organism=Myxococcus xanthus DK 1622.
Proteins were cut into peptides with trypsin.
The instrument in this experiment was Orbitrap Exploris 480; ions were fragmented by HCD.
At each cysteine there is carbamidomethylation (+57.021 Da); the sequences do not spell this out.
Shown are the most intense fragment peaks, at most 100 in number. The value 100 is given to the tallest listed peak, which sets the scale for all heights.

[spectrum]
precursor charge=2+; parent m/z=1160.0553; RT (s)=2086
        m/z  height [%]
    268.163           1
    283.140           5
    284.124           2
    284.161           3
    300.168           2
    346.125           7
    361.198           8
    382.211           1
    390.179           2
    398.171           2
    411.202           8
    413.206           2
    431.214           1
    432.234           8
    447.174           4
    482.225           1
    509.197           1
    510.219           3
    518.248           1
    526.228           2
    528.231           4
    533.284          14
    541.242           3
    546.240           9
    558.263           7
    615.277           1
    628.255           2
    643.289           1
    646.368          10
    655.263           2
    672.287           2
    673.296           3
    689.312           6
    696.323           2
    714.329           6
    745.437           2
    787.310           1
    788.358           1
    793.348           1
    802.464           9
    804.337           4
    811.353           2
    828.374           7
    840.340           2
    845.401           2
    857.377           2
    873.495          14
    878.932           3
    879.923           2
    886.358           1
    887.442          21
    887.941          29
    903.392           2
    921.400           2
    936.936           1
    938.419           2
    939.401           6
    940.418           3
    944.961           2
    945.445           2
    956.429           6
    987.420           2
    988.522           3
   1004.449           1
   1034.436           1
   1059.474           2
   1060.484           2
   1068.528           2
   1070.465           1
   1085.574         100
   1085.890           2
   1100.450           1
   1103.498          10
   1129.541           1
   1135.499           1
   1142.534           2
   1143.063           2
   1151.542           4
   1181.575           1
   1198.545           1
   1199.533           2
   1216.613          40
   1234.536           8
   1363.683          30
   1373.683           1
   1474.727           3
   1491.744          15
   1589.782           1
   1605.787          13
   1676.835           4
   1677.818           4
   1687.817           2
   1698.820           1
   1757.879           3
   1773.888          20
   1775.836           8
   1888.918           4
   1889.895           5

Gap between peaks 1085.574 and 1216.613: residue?
The gap is 131.039, which matches methionine (M), residue mass 131.040.

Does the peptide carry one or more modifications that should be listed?
None to report.

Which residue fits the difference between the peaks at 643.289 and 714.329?
That is a gap of 71.040, so it matches alanine (A) (residue mass 71.037).

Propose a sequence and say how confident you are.
VTTEDPANQFMPDAGVITAWR, probability 99%

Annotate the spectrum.
y2 at 361.20, y3 at 432.23, y4 at 533.28, y5 at 646.37, y6 at 745.44, y7 at 802.46, y8 at 873.50, y9 at 988.52, y10 at 1085.57, y11 at 1216.61, y12 at 1363.68, y13 at 1491.74, y14 at 1605.79, y15 at 1676.84, y16 at 1773.89, y16++ at 887.44, y17 at 1888.92, y17++ at 944.96, b4 at 431.21, b5 at 546.24, b6 at 643.29, b7 at 714.33, b8 at 828.37, b9 at 956.43, b10 at 1103.50, b11 at 1234.54, y13-NH3 at 1474.73, y16-NH3++ at 878.93, b3-H2O at 284.16, b4-H2O at 413.21, b5-H2O at 528.23, b7-H2O at 696.32, b8-NH3 at 811.35, b9-H2O at 938.42, b9-NH3 at 939.40, a5 at 518.25, prec-NH3++ at 1151.54, int(PAN) at 283.14, int(DPA) at 284.12, int(TED) at 346.13, int(NQF) at 390.18, int(DPAN) at 398.17, int(PANQ) at 411.20, int(TTED) at 447.17, int(PANQFM) at 689.31, y16++ iso1 at 887.94

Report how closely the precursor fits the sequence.
That is an error of -1.8 ppm, since the calculated m/z is 1160.0573.